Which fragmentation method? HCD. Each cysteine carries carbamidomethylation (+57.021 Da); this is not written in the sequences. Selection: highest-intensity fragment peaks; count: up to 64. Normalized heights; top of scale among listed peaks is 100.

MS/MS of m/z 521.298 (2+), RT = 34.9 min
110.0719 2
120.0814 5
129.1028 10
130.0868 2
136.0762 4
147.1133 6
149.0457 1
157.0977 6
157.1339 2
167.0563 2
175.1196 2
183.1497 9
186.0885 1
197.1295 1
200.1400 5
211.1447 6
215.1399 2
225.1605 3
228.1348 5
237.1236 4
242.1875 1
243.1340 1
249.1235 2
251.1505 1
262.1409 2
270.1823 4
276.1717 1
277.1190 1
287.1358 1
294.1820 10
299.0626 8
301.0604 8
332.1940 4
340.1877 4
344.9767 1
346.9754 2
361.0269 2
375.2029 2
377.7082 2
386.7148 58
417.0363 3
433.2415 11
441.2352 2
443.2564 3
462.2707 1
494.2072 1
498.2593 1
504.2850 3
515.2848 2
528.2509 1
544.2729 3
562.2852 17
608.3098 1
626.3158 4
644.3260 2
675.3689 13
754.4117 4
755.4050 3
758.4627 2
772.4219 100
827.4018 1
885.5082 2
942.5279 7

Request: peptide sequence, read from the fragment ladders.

Precursor (2+) at m/z 521.298: neutral mass 1040.581 Da.

Series: y; read from: C-terminus; start: water plus a proton (19.018):
y1 147.1133: +128.0955 = K
y3 332.1940: +185.0807 = a gap consistent with A + N, or G + Q
y4 433.2415: +101.0475 = T
y5 562.2852: +129.0437 = E
y6 675.3689: +113.0837 = L/I
y7 772.4219: +97.0530 = P
y8 885.5082: +113.0863 = L/I
y9 942.5279: +57.0197 = G
Intact peptide (MH+) less the final y ion: 99.06 = V

From the N-terminus, the b series, with one proton (1.007) as its origin:
b(n) 157.0977: +156.0904 = a gap consistent with R, or G + V
b(n) 270.1823: +113.0846 = L/I

Partial sequence: VGLPLET<185.0807>K. Each L may be isoleucine.

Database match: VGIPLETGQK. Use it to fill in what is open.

The gap of 185.0807 is GQ, calculated 185.080.
Total: 1040.587 Da calculated, 1040.581 Da from the precursor.

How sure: 99%
Ions assigned: 129.1028 a2; 130.0868 y1-17; 147.1133 y1; 157.0977 b2; 183.1497 IP-28 internal; 186.0885 GQ internal; 211.1447 IP internal; 215.1399 LE-28 internal; 242.1875 a3; 243.1340 LE internal; 270.1823 b3; 287.1358 TGQ internal; 332.1940 y3; 340.1877 PLE internal; 377.7082 y7-18^2+; 386.7148 y7^2+; 433.2415 y4; 441.2352 PLET internal; 443.2564 y8^2+; 498.2593 PLETG internal; 544.2729 y5-18; 562.2852 y5; 626.3158 PLETGQ internal; 675.3689 y6; 754.4117 y7-18; 772.4219 y7; 885.5082 y8; 942.5279 y9